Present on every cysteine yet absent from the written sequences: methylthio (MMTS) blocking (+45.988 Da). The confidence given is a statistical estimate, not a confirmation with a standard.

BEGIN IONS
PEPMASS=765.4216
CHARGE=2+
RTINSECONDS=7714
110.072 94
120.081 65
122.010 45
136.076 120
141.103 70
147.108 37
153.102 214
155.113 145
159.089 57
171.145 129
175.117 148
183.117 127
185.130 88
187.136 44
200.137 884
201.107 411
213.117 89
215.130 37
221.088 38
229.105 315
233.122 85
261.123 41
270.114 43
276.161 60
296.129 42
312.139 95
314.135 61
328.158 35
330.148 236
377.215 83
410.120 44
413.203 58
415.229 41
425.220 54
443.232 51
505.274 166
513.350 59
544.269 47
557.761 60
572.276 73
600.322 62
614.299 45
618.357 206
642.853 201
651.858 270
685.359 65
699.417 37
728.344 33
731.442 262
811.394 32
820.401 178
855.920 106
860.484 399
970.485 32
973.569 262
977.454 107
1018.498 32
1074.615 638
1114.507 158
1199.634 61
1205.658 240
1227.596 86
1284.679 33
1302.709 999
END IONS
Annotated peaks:
175.117,y1
377.215,y3
505.274,y4
618.357,y5
731.442,y6
860.484,y7
973.569,y8
1074.615,y9
1205.658,y10
1302.709,y11
651.858,y11^2
642.853,y11-H2O^2
200.137,a2
312.139,internal-PMT-H2O
330.148,internal-PMT
443.232,internal-IPMT
572.276,internal-PMTLE
685.359,internal-PMTLEL
Proposed sequence: NIPMTLELLQTTR
Estimated confidence: secure
Chemical formula: C66H116N18O21S | Error: +0.2 ppm | Intensity explained: 58% | Bonds covered: 10 of 12 | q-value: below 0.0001 | Measured neutral mass: 1528.829 Da | Order not shown by the fragments: N1-I2
Further peaks fit a co-eluting peptide: VVETDPSPYCIVAPDTVIHCEGEPIKR [z=4] - y4 513.350, y6 699.417, b7 728.344, y8 977.454, y9 1114.507, y10 1227.596

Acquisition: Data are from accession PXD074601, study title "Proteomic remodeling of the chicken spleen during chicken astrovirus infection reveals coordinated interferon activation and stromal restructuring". Source species: Gallus gallus. The sample: strain: specific-pathogen-free White Leghorn; material: spleen; time: 4 days post-infection. Digestion enzyme: trypsin. Instrument | Q Exactive.